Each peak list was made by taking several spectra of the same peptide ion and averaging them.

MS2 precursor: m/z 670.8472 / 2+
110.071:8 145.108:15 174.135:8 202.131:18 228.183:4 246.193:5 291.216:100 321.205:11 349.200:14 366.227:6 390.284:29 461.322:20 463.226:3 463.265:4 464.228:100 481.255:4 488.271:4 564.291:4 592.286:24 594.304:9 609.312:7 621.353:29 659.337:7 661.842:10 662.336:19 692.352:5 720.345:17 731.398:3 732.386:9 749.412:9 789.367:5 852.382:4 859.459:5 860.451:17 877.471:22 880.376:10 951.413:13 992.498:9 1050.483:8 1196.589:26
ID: (itraq4)-GFDQQC(cam)AVK(itraq4)
Reliability: secure, 99%
Modifications: an iTRAQ 4-plex tag on the N-terminus, carbamidomethylation on C6 and an iTRAQ 4-plex tag on K9
Formula: C52[13C]6H93N15[15N]2O17S
Monoisotopic mass: 1339.6798 Da
Intensity explained: 84%
Bond coverage: 8 of 8
Organism: Plasmodium falciparum
Ion assignments:
145.108 tag ion
174.135 a1+
202.131 b1+
291.216 y1+
321.205 a2+
349.200 b2+
390.284 y2+
461.322 y3+
464.228 b3+
564.291 a4+
592.286 b4+
621.353 y4+
661.842 prec-H2O++
662.336 prec-NH3++
692.352 a5+
720.345 b5+
732.386 y5-NH3+
749.412 y5+
852.382 a6+
860.451 y6-NH3+
877.471 y6+
880.376 b6+
951.413 b7+
992.498 y7+
1050.483 b8+

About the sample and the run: The origin of the sample is Plasmodium falciparum. Fragmentation | HCD.